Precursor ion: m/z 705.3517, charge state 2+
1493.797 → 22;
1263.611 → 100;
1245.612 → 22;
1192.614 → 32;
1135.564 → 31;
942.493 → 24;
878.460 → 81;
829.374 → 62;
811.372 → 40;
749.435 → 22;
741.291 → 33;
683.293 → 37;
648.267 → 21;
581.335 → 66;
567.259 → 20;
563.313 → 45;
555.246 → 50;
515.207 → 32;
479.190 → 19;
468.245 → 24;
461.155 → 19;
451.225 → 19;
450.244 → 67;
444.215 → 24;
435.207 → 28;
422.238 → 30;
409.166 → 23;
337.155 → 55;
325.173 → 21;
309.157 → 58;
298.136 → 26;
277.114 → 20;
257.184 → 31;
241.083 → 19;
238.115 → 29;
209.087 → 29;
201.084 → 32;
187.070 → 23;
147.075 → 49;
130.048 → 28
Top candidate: EPGAILPAEEQGAQ
Confidence: very strong, 99%
Modifications: none
Elemental formula: C60H96N16O23
Monoisotopic mass: 1408.6834 Da
Mass error: +3.8 ppm
Matched intensity: 63%
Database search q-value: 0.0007
Protein match: Transmembrane protein 132A (TMEM132A, Q24JP5)
Location: 710-723
Precursor neutral mass: 1408.689 Da
Order taken from the database: E1-I5, P7-A8, E10-Q11
Fragment matches:
147.075  y1
829.374  y8
468.245  b5
581.335  b6
749.435  b8
878.460  b9
1135.564  b11
1192.614  b12
1263.611  b13
130.048  y1-NH3
201.084  y2-NH3
515.207  y5-NH3
811.372  y8-H2O
209.087  b2-H2O
337.155  b4-H2O
450.244  b5-H2O
563.313  b6-H2O
1245.612  b13-H2O
298.136  internal PAE
555.246  internal PAEEQ

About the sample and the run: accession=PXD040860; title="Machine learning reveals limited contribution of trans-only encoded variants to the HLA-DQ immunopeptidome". Source species: Homo sapiens. Sample conditions: run type: fraction series; strain: IHW09031; material: HLA-homozygous B lymphoblastoid cells; medium: RPMI with 15% fetal bovine serum and sodium pyruvate; extract: HLA-DQ-bound peptides (SPVL3 antibody affinity eluate); fraction: RP-HPLC fraction 19. The spectra come from peptides that were not subjected to protease digestion. Source instrument: TripleTOF 5600.